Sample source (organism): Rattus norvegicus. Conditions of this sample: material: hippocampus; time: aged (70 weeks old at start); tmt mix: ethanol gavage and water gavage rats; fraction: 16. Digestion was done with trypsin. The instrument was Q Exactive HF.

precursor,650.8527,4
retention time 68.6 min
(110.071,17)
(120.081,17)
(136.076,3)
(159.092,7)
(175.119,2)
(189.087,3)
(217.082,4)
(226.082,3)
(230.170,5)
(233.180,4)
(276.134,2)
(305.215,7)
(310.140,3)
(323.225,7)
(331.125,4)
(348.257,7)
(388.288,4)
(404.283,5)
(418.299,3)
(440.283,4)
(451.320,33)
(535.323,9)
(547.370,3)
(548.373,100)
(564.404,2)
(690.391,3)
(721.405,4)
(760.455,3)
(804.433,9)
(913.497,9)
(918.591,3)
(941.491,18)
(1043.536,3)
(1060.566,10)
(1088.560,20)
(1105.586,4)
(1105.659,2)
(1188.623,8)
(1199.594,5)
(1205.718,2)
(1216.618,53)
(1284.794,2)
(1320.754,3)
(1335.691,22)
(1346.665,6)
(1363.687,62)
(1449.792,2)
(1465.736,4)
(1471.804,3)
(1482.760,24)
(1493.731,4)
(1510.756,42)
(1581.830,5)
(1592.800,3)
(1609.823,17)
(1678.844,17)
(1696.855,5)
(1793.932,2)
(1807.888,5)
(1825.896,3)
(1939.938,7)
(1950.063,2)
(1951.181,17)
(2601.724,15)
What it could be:
#1 [+304.2071]-FTHNHFQFFVSENLPK[+304.2071] (very high)
Modified residues: a TMTpro tag on the N-terminus and a TMTpro tag on K16
Precursor error: -0.6 ppm
Intensity explained: 81%
Bond coverage: 13 of 15
From protein: Protocadherin 9 (Pcdh9, A0A8I5ZK96)
Taxon: Rattus norvegicus
Order not shown by the fragments: F1-H3
Annotation: 110.071: immonium H; 120.081: immonium F; 189.087: internal SE-28; 217.082: internal SE; 276.134: internal FQ; 305.215: intact tag; 331.125: internal SEN; 451.320: y1; 535.323: b2-18; 548.373: y2; 690.391: b3; 804.433: b4; 913.497: a5; 941.491: b5; 1060.566: a6; 1088.560: b6; 1188.623: a7; 1199.594: b7-17; 1216.618: b7; 1335.691: a8; 1346.665: b8-17; 1363.687: b8; 1482.760: a9; 1493.731: b9-17; 1510.756: b9; 1581.830: a10; 1592.800: b10-17; 1609.823: b10; 1678.844: b11-18; 1696.855: b11; 1807.888: b12-18; 1825.896: b12; 1939.938: b13